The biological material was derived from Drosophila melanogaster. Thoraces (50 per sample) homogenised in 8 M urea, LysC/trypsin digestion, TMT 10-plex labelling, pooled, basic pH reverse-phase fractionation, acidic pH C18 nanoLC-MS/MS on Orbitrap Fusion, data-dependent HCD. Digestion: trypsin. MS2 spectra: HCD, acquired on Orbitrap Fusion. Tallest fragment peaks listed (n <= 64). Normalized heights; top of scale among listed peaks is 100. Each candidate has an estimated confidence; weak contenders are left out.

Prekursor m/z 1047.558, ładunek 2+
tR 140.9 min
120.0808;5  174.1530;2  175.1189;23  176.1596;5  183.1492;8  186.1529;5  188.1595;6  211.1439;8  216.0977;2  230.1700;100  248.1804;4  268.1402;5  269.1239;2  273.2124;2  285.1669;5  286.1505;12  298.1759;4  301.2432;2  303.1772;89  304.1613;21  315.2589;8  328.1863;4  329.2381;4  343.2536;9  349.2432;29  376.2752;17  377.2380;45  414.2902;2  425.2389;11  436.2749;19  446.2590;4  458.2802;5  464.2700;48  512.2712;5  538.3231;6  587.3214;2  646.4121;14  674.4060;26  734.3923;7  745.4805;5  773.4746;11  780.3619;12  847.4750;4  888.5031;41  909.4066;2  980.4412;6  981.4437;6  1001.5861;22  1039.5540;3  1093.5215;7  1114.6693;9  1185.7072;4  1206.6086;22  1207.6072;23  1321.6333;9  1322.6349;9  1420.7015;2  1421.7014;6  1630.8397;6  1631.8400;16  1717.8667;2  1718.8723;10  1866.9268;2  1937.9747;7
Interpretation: [+229.1629]-FSPLVDLIAETNFDQR
Conf.: high
Lower-ranked matches: none in contention
Mods: a TMT 6/10/11-plex tag on the N-terminus
Formula: C92[13C]4H149N22[15N]O29
Calculated mass: 2093.0996 Da
Matched intensity: 80%
Bonds covered: 11 of 15
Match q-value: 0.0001
Order not fixed by the main ion series: P3-L4, T11-D14
Peak assignments: y1 at 175.1189, y2 at 303.1772, y6 at 780.3619, y7 at 909.4066, y8 at 980.4412, y9 at 1093.5215, y10 at 1206.6086, y11 at 1321.6333, y12 at 1420.7015, y14 at 1630.8397, y15 at 1717.8667, b1 at 377.2380, b2 at 464.2700, b4 at 674.4060, b5 at 773.4746, b6 at 888.5031, b7 at 1001.5861, b8 at 1114.6693, b9 at 1185.7072, y2-H2O at 285.1669, y2-NH3 at 286.1505, b2-H2O at 446.2590, a1 at 349.2432, a2 at 436.2749, a4 at 646.4121, a5 at 745.4805, internal PL-CO at 183.1492, internal PL at 211.1439, internal TN at 216.0977, internal SPL at 298.1759, internal LVD at 328.1863, internal PLVD at 425.2389, internal PLVDL at 538.3231, immonium F at 120.0808, intact tag at 230.1700, y8 iso1 at 981.4437, y10 iso1 at 1207.6072, y11 iso1 at 1322.6349